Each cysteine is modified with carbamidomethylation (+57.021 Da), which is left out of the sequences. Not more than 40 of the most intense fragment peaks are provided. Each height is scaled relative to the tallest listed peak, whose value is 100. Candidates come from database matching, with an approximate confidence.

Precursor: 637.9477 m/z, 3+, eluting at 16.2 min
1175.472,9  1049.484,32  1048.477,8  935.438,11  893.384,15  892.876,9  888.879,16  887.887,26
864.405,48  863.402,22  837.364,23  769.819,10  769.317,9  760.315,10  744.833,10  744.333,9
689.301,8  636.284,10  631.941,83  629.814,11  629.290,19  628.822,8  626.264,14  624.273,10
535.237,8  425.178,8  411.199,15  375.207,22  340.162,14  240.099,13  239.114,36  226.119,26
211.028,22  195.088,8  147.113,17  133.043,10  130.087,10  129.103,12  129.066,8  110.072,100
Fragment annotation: 147.113 [y(1)], 375.207 [y(3)], 535.237 [y(4)], 636.284 [y(5)], 1175.472 [y(9)], 744.333 [y(12)^2], 837.364 [y(14)^2], 887.887 [y(15)^2], 239.114 [b(2)], 425.178 [b(4)], 624.273 [b(6)], 689.301 [b(12)^2], 769.317 [b(13)^2], 129.103 [y(1)-H2O], 130.087 [y(1)-NH3], 760.315 [b(13)-H2O^2], 631.941 [p-H2O^3], 110.072 [immonium H], 133.043 [immonium C(cam)], 744.833 [y(12)^2 iso1], 769.819 [b(13)^2 iso1]
Sequences that fit:
* HTADAQLCNHQTCPMK [99%]
Modifications: only the fixed ones
Precursor error: +1.4 ppm
Protein's organism: Homo sapiens
Precursor neutral mass: 1910.821 Da
Order taken from the database: A3-D4, A5-Q6, C8-Q11, P14-M15

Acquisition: Taxonomy: Homo sapiens. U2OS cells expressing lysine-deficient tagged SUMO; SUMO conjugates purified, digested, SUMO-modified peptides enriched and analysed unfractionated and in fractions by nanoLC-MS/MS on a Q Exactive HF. Sample conditions: strain: U2OS; material: cells; method: Q Exactive HF; fraction: F3. Digest: trypsin. Precursors were fragmented using HCD.